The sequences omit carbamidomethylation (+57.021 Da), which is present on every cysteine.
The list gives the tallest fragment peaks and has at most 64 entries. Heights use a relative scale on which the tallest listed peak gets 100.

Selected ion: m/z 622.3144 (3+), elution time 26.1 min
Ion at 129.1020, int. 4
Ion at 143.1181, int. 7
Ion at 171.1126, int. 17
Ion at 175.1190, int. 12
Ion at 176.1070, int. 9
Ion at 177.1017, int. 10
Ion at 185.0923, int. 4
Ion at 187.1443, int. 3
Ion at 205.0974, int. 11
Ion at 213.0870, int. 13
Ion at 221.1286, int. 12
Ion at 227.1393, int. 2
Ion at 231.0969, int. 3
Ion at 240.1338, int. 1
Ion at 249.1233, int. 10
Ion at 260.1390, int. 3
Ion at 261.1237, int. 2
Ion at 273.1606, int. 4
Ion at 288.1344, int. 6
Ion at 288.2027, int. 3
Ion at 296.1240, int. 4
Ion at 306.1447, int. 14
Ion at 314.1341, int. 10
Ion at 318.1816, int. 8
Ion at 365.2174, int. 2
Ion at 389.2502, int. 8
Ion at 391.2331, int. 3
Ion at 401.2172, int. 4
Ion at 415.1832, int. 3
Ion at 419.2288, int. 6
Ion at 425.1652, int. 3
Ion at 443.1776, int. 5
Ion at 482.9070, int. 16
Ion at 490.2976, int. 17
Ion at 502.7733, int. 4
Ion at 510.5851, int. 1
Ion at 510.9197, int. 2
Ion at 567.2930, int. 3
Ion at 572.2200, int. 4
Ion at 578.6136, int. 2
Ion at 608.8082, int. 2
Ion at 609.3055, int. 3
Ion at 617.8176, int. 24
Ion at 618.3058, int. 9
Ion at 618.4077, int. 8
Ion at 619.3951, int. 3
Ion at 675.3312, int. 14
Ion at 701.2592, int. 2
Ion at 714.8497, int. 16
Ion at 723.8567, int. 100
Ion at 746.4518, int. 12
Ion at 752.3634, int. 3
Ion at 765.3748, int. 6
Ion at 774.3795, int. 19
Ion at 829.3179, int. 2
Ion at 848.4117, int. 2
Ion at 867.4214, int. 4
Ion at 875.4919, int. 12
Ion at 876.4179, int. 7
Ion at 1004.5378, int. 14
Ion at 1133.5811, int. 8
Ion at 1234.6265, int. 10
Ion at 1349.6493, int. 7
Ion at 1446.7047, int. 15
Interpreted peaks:
175.12 y1 +R
288.20 y2 +L
389.25 y3 +T
490.30 y4 +T
746.45 y6 +QK
875.49 y7 +E
1004.54 y8 +E
502.77 y8 2+
1133.58 y9 +E
567.29 y9 2+
1234.63 y10 +T
617.82 y10 2+
1349.65 y11 +D
675.33 y11 2+
1446.70 y12 +P
723.86 y12 2+
774.38 y13 2+ +T
876.42 y15 2+ +GF
171.11 b2 +IG
318.18 b3 +F
419.23 b4 +T
365.22 y6-NH3 2+
608.81 y10-H2O 2+
609.31 y10-NH3 2+
714.85 y12-H2O 2+
765.37 y13-H2O 2+
867.42 y15-H2O 2+
401.22 b4-H2O
143.12 a2
391.23 a4
177.10 int. GF-CO
185.09 int. PD-CO
205.10 int. GF
213.09 int. PD
221.13 int. FT-CO
231.10 int. TE
249.12 int. FT
288.13 int. GFT-H2O
296.12 int. TPD-H2O
306.14 int. GFT
314.13 int. TPD
415.18 int. TPDT
443.18 int. PDTE
572.22 int. PDTEE
701.26 int. PDTEEE
Peptide candidates:
- IGFTPDTEEEQKTTLR (confident, 99%)
PTMs: none
Chemical formula: C80H129N21O30
Theoretical neutral mass: 1863.9214 Da
Error: -0.0 ppm
Share of listed intensity explained: 86%
Bond coverage: 14 of 15
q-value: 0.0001
Organism: Myxococcus xanthus
Observed mass: 1863.921 Da

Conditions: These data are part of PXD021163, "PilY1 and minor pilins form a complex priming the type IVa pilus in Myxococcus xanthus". The sample material stems from Myxococcus xanthus DK 1622. The study asks how PilY1 and four minor pilins contribute to type IVa pilus extension in Myxococcus xanthus. Label-free proteomics was used on whole-cell extracts of cells grown on CTT agar and on pull-downs of tagged PilY1.3 or PilW3 against tagged GFP controls, to find interaction partners within the pilus machine. Recorded for this sample: strain: DK1622 derivative. Proteolysis: trypsin. MS/MS acquired on Q Exactive.